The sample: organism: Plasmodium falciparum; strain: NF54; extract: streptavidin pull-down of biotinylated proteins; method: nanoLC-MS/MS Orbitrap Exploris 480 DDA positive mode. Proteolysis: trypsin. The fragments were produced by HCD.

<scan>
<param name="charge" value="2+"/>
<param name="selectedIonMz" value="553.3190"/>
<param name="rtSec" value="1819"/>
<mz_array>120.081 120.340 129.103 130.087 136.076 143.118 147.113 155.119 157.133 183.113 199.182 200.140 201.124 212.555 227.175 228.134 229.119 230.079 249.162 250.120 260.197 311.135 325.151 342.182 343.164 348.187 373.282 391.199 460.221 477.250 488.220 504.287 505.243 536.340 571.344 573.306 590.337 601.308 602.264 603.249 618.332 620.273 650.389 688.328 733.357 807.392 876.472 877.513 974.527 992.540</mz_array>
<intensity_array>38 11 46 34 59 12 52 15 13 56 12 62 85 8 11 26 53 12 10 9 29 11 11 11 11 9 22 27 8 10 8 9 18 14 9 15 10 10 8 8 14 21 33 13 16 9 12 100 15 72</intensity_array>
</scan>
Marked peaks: 129.103: y1-18; 130.087: y1-17; 136.076: imm Y; 147.113: y1; 199.182: int(II-28); 200.140: int(IN-28); 201.124: a2; 227.175: int(II); 228.134: int(IN); 229.119: b2; 230.079: int(DGG); 260.197: y2; 325.151: b4-18; 343.164: b4; 373.282: y3; 391.199: int(INY); 504.287: int(INYI); 536.340: y4; 650.389: y5; 733.357: b7; 877.513: y8; 974.527: y9-18; 992.540: y9
Putative IDs:
  LDGGINYIIK | 99%
Calculated monoisotopic mass: 1104.6179 Da | Precursor mass error: +5.0 ppm | Share of listed intensity explained: 68% | Bond coverage: 8 of 9 | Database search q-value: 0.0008 | Order not fixed by the main ion series: none